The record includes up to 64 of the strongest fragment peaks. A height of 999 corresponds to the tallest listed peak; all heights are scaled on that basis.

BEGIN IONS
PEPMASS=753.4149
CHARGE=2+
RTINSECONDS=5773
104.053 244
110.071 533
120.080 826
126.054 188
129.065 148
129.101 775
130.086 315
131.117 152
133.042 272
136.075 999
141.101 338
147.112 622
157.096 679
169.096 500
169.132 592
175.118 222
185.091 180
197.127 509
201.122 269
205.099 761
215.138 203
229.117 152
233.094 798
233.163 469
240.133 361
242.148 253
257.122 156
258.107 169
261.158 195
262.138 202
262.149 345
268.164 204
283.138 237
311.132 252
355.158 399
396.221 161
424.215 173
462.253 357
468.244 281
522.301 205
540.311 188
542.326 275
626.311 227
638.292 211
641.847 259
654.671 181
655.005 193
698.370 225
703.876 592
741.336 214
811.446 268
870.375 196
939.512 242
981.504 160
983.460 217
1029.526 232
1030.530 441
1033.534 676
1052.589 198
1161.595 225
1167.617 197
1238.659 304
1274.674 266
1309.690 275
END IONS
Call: VPAADLQLSYTSLK
Est. probability: 0.99
Chemical formula: C68H112N16O22
Precursor mass error: +1.0 ppm
Explained intensity: 34%
Cleavages seen: 9 of 13
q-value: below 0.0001
Protein: Tubulin-specific chaperone E (tbce, A0A671VGP7)
Location: 473-486
Species: Sparus aurata
Explained peaks: 129.101 -> y1-H2O | 130.086 -> y1-NH3 | 136.075 -> immonium Y | 147.112 -> y1 | 169.132 -> a2 | 197.127 -> b2 | 240.133 -> int(PAA) | 258.107 -> int(AAD) | 268.164 -> b3 | 355.158 -> int(PAAD) | 698.370 -> y6 | 703.876 -> y13(2+) | 811.446 -> y7 | 939.512 -> y8 | 1052.589 -> y9 | 1167.617 -> y10 | 1238.659 -> y11 | 1309.690 -> y12
Another precursor seems to contribute: QQAIVPGQC[Carbamidomethyl]YELEDGTSSFK [z=3] - 257.122 -> b2 | 468.244 -> y4 | 540.311 -> b5 | 626.311 -> y6 | 741.336 -> y7 | 870.375 -> y8 | 983.460 -> y9

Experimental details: The origin of the sample is Sparus aurata. Peptides were produced with trypsin as the protease. Instrument for these spectra: Q Exactive.